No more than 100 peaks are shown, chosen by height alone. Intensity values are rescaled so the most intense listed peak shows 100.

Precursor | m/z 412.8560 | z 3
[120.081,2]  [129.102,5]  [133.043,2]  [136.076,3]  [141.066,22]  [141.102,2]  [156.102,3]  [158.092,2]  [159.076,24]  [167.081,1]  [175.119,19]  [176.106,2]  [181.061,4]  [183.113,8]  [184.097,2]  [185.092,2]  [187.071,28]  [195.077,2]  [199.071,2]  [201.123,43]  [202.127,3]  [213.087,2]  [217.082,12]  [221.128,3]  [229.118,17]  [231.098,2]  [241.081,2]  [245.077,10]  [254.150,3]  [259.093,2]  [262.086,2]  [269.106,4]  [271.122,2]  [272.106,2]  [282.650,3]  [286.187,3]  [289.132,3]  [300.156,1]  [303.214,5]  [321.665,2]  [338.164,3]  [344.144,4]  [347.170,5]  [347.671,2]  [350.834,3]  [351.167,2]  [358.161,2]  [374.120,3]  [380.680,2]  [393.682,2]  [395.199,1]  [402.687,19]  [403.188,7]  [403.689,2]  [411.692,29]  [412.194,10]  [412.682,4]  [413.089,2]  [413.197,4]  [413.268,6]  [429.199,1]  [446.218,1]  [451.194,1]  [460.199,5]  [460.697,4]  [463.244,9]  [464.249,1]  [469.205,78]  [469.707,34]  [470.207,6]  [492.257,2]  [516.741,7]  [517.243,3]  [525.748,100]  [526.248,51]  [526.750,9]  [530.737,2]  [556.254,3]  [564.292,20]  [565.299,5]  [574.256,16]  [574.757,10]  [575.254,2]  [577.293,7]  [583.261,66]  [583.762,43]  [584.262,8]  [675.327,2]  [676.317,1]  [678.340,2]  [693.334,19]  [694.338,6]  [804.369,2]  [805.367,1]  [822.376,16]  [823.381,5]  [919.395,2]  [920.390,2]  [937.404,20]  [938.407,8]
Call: ADLDEETC[Carbamidomethyl]KR
How sure: 99%
Error: +0.8 ppm; Explained intensity: 84%; Bond coverage: 9 of 9; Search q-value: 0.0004; Species: Mytilus galloprovincialis; Measured neutral mass: 1235.546 Da; Residues whose order the peaks leave open: none
Peaks accounted for: 133.043 immonium C(cam), 158.092 y1-NH3, 159.076 a2, 175.119 y1, 187.071 b2, 201.123 internal DL-CO, 202.127 internal DL-CO isotope, 213.087 internal ET-H2O, 217.082 internal DE-CO, 229.118 internal DL, 231.098 internal ET, 241.081 internal EE-H2O, 245.077 internal DE, 259.093 internal EE, 262.086 internal TC[Carbamidomethyl], 282.650 y4 2+, 286.187 y2-NH3, 289.132 internal C[Carbamidomethyl]K, 300.156 b3, 303.214 y2, 338.164 y5-H2O 2+, 344.144 internal DLD, 347.170 y5 2+, 347.671 y5 2+ isotope, 350.834 y8 3+, 351.167 y8 3+ isotope, 358.161 internal LDE, 374.120 internal DEE, 402.687 y6-H2O 2+, 403.188 y6-H2O 2+ isotope, 403.689 y6-H2O 2+ 2nd isotope, 446.218 y3-NH3, 460.199 y7-H2O 2+, 460.697 y7-H2O 2+ isotope, 463.244 y3, 464.249 y3 isotope, 469.205 y7 2+, 469.707 y7 2+ isotope, 470.207 y7 2+ 2nd isotope, 516.741 y8-H2O 2+, 517.243 y8-H2O 2+ isotope, 525.748 y8 2+, 526.248 y8 2+ isotope, 526.750 y8 2+ 2nd isotope, 564.292 y4, 565.299 y4 isotope, 574.256 y9-H2O 2+, 574.757 y9-H2O 2+ isotope, 575.254 y9-H2O 2+ 2nd isotope, 583.261 y9 2+, 583.762 y9 2+ isotope, 584.262 y9 2+ 2nd isotope, 675.327 y5-H2O, 693.334 y5, 694.338 y5 isotope, 804.369 y6-H2O, 805.367 y6-H2O isotope, 822.376 y6, 823.381 y6 isotope, 919.395 y7-H2O, 920.390 y7-H2O isotope, 937.404 y7, 938.407 y7 isotope

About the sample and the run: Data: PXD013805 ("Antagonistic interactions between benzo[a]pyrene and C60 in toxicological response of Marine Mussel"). Species sampled: Mytilus galloprovincialis. Cleavage enzyme: trypsin. Acquisition was done on LTQ Orbitrap Velos.